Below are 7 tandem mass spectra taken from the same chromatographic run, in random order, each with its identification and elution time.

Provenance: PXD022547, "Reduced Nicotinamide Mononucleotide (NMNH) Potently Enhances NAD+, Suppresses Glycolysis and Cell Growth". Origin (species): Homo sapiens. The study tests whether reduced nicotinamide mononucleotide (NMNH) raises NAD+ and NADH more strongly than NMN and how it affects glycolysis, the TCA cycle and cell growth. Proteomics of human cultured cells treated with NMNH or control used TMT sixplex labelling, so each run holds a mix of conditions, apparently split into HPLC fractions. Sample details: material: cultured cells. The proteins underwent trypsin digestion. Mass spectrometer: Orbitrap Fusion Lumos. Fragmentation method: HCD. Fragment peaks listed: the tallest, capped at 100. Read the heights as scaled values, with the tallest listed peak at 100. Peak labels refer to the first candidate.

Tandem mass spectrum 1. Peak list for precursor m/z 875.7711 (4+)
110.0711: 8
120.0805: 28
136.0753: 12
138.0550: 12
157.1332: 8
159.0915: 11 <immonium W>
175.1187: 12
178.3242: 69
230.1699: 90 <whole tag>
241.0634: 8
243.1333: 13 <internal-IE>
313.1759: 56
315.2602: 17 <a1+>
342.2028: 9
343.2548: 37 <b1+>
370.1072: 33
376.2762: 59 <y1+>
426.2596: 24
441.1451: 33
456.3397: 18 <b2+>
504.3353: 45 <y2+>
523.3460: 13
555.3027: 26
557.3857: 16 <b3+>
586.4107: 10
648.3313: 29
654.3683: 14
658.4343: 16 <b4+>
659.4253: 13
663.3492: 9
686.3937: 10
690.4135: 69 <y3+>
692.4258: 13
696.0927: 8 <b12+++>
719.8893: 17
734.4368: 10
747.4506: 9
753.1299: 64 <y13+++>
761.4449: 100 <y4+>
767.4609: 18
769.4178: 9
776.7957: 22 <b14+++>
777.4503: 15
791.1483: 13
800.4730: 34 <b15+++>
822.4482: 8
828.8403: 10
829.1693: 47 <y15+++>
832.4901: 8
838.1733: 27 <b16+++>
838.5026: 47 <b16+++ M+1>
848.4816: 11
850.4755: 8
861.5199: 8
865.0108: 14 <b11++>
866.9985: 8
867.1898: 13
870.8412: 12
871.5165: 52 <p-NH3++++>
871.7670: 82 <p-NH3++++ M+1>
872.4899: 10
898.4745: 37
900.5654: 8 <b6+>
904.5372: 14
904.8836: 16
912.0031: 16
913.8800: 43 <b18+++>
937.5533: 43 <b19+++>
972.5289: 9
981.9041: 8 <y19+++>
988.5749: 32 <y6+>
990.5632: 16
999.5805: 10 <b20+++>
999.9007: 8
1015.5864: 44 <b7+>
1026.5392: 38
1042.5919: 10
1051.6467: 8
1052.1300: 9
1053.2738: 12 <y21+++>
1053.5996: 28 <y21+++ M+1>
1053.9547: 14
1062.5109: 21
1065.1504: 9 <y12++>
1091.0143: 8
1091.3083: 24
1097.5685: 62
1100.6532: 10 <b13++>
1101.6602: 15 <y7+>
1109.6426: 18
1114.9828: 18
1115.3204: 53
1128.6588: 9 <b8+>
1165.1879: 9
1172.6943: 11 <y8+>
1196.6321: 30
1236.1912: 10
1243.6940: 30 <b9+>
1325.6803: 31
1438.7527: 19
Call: (tmt)-ILTTIEDLDQK(tmt)K(tmt)NQALNIAWQK(tmt), secure, 99%
tR = 96.5 min

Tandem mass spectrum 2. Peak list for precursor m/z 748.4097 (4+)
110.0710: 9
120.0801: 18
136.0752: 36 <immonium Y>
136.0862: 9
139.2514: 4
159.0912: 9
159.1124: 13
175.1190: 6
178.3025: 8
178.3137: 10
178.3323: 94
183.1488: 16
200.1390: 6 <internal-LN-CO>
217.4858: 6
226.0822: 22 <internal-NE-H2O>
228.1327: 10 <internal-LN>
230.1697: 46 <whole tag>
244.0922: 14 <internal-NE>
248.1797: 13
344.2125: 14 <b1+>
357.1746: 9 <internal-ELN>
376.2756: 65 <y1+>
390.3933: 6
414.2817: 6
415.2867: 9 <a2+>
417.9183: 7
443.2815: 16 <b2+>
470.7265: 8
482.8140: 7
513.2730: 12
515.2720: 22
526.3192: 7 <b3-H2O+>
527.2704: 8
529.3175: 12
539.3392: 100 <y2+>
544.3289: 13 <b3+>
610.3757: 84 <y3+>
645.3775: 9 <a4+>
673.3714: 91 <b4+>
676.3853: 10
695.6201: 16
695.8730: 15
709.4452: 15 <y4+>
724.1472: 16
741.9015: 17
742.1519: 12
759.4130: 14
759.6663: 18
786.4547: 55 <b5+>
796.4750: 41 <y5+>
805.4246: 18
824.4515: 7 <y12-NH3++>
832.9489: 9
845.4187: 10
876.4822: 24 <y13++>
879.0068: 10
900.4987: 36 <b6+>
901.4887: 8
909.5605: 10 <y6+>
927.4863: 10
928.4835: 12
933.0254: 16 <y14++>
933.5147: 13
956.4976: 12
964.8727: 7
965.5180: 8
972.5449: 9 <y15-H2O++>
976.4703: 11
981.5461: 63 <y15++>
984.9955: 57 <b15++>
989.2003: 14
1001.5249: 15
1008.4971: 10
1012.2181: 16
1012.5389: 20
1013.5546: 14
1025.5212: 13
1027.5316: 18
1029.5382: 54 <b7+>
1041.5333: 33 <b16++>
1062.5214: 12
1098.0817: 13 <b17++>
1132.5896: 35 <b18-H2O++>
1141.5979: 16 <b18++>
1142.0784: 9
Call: (tmt)-NVTELNEPLSNEERNLLSVAYK(tmt), secure, 99%
tR = 79.3 min

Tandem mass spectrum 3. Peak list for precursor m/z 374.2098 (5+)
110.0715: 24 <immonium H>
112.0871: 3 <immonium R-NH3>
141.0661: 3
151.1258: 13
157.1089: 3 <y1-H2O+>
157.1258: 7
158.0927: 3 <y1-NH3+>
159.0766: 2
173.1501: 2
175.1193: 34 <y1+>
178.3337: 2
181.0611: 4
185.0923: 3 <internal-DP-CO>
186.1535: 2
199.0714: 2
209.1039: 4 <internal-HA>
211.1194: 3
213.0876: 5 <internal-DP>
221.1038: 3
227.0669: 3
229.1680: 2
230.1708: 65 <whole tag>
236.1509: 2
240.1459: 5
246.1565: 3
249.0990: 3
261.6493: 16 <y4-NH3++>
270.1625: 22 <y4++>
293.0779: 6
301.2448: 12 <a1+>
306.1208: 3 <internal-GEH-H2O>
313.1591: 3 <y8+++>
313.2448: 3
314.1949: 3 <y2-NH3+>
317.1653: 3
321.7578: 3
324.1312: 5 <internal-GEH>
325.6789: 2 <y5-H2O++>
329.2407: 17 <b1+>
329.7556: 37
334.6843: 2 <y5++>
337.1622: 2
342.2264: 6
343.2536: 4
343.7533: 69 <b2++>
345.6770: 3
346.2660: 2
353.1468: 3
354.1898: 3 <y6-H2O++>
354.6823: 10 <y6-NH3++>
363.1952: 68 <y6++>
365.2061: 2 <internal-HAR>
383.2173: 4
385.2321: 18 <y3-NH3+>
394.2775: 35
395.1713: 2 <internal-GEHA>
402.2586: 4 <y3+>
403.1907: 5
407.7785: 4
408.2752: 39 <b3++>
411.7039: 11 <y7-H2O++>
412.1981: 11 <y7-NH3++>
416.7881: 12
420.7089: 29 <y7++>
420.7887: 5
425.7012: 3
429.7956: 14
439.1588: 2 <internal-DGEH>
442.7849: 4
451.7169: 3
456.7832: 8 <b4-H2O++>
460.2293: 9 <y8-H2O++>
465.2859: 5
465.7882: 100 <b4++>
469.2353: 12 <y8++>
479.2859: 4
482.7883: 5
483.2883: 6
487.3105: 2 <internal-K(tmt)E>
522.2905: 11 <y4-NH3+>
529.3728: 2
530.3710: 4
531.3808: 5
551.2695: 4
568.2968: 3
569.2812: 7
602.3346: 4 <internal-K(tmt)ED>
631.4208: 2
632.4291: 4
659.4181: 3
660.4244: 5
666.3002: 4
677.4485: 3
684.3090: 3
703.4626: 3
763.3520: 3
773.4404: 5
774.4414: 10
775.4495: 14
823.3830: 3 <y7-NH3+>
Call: (tmt)-VK(tmt)EDPDGEHARR, secure, 99%
tR = 18.2 min

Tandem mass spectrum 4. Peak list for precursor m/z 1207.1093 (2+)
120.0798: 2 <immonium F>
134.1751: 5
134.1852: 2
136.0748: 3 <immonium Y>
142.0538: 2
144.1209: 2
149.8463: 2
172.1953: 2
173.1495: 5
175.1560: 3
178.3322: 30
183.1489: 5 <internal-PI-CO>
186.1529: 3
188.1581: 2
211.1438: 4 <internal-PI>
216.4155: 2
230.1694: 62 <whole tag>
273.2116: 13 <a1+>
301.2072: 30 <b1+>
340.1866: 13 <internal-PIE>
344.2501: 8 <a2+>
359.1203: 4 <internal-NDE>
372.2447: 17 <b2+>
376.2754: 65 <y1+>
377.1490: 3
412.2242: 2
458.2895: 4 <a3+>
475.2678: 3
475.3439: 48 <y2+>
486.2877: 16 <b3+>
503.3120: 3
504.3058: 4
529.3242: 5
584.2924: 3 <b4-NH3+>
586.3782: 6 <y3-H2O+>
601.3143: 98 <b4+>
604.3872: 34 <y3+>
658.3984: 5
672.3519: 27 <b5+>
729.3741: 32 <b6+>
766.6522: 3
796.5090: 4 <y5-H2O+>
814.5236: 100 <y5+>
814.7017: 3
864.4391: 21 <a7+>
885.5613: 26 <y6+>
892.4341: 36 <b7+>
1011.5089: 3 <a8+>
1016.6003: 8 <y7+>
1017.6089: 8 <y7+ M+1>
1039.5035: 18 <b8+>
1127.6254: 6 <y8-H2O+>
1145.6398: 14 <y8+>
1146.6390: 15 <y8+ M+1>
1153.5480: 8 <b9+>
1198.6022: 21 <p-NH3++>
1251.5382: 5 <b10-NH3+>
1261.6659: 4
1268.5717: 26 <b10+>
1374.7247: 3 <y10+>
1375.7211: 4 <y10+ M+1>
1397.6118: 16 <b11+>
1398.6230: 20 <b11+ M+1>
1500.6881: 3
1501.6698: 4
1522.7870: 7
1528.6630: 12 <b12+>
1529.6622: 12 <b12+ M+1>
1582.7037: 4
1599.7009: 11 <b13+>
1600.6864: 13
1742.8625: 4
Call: (tmt)-AANDAGYFNDEMAPIEVK(tmt), secure, 99%
tR = 73.5 min

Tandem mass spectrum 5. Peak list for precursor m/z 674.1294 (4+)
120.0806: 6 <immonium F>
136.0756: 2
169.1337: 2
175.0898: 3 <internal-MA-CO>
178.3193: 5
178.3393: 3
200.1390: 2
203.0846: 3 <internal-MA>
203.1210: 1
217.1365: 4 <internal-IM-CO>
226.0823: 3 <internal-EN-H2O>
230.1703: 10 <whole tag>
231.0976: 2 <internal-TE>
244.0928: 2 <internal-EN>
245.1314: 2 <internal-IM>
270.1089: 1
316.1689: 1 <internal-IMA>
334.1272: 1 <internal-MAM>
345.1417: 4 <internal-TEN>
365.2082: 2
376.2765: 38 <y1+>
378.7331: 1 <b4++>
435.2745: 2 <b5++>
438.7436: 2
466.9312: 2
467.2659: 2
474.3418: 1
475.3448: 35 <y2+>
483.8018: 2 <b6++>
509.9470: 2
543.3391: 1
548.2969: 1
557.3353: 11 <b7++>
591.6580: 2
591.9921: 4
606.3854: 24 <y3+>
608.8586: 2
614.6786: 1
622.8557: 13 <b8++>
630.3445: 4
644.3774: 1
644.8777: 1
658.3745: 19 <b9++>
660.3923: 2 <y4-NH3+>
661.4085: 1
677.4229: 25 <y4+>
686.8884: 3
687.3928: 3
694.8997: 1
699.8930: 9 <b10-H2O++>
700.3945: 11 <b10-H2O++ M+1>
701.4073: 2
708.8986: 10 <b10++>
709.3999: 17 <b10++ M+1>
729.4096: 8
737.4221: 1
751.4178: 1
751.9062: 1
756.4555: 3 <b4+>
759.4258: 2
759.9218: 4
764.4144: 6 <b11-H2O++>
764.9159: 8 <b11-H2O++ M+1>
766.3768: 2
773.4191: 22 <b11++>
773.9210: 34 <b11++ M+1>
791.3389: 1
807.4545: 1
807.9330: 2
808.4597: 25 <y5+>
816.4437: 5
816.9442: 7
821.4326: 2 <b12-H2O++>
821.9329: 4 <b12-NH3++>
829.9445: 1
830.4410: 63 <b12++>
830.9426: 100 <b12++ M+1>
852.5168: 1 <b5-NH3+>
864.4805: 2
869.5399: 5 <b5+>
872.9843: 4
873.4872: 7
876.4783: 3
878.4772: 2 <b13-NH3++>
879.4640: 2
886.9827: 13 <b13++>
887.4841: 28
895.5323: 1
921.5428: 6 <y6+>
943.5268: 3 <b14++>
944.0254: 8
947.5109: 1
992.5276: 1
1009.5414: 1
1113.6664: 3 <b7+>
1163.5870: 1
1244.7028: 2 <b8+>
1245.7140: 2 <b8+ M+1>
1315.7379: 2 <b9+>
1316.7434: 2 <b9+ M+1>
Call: (tmt)-IRQELPFMATENIIMAMVK(tmt), secure, 99%
tR = 103.8 min

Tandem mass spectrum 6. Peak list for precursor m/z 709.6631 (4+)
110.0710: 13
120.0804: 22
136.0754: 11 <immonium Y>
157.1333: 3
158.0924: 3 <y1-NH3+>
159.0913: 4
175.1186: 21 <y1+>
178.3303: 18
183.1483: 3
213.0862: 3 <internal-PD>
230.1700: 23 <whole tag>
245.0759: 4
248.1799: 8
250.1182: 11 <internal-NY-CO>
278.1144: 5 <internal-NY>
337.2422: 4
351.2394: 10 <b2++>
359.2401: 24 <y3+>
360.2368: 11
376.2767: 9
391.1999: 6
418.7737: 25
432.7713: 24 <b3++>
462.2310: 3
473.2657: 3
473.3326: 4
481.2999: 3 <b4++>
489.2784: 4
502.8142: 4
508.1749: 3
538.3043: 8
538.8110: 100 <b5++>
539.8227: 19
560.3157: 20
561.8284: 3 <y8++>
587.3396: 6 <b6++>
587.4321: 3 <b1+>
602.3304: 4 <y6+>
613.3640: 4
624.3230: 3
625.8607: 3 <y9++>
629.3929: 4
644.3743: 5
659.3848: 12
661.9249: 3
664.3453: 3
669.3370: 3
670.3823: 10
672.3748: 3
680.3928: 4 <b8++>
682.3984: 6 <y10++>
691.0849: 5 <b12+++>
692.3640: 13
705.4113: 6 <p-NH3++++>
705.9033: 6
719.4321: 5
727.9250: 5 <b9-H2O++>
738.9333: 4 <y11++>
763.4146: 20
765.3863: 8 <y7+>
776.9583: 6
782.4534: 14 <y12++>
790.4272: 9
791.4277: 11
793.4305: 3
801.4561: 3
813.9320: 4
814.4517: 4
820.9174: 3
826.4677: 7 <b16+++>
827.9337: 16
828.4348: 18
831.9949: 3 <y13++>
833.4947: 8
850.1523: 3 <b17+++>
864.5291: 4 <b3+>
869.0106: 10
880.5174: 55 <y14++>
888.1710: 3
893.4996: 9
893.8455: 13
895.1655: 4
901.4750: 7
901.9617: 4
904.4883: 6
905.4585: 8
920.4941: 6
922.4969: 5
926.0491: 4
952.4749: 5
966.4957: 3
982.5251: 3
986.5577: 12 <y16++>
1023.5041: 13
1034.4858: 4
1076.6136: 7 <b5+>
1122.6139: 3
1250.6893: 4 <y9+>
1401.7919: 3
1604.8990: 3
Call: (tmt)-K(tmt)NYPDPVSIIQK(tmt)YGADALR, secure, 99%
tR = 77.1 min

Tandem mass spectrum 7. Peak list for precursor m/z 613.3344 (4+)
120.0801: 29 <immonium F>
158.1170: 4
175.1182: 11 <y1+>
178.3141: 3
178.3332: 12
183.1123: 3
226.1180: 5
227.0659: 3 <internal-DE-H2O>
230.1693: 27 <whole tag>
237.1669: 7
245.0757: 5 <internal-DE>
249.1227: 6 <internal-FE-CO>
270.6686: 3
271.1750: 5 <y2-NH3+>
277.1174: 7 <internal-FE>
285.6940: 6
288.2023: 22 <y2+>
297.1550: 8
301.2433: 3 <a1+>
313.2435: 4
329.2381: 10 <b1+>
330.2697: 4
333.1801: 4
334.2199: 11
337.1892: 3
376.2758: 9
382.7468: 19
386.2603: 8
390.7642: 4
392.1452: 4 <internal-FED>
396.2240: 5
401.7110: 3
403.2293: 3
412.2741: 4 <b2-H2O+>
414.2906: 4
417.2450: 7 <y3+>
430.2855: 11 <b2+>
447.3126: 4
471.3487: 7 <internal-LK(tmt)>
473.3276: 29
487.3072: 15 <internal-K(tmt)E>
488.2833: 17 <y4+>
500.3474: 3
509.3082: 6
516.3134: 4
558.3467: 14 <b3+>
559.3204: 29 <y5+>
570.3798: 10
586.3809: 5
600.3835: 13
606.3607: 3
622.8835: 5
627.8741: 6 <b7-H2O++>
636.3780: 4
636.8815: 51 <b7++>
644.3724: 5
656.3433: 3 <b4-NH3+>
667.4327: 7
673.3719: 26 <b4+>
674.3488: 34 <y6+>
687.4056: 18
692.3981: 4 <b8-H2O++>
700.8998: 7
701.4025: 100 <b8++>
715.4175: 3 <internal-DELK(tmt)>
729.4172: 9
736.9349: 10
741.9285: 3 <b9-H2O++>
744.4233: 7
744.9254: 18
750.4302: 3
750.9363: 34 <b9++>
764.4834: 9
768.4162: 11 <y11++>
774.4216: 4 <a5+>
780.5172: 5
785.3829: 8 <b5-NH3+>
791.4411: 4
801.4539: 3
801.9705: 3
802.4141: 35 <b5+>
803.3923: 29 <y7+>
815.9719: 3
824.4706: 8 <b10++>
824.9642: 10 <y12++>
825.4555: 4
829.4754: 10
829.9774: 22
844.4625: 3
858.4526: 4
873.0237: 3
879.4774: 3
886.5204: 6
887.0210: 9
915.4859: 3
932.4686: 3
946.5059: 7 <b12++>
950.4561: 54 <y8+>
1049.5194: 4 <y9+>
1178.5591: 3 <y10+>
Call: (tmt)-VTQDELK(tmt)EVFEDAAEIR, secure, 99%
tR = 88.1 min